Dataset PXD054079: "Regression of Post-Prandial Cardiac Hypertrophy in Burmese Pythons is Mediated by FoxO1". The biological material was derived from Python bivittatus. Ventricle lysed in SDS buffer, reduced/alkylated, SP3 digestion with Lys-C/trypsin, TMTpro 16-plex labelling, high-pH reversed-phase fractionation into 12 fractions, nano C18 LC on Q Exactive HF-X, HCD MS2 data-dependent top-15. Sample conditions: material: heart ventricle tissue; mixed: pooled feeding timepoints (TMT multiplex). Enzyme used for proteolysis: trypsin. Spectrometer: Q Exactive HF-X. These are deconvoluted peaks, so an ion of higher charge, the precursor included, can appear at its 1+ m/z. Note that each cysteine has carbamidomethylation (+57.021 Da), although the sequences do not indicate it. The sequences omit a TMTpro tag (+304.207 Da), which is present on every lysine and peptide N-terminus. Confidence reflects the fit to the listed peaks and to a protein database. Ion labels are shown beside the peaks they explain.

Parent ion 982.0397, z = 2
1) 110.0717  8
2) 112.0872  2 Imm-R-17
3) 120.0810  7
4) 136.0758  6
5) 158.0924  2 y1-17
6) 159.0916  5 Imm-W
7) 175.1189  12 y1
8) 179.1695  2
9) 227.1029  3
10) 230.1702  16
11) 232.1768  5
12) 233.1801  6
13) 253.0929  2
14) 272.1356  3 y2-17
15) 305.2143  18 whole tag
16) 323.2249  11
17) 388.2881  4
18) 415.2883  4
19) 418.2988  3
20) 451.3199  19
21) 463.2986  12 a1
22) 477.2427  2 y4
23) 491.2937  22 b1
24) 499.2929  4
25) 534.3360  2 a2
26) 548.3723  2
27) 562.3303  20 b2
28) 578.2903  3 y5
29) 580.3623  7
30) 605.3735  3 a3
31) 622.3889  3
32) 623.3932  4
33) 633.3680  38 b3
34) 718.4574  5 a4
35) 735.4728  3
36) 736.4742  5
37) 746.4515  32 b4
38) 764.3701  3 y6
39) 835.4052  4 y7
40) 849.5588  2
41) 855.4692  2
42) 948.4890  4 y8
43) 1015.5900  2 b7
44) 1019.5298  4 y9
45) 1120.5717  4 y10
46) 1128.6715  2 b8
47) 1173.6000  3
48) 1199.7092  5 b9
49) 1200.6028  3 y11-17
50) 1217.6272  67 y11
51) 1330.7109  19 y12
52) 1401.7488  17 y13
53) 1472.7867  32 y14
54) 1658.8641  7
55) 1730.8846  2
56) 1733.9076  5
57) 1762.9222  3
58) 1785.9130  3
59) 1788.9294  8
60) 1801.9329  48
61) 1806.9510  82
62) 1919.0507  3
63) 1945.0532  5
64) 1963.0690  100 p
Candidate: WAALPTALAWTSTNR
Certainty: 0.99
Chemical formula: C84[13C]7H140N22[15N]2O24 | Calculated mass: 1962.0648 Da | Cleavages seen: 12 of 14 | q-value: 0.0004 | Protein match: MICOS complex subunit (APOOL, A0A9F2R287) | Position in protein: 8-22 | Protein's organism: Python bivittatus | Residues the ladder does not order: S12-N14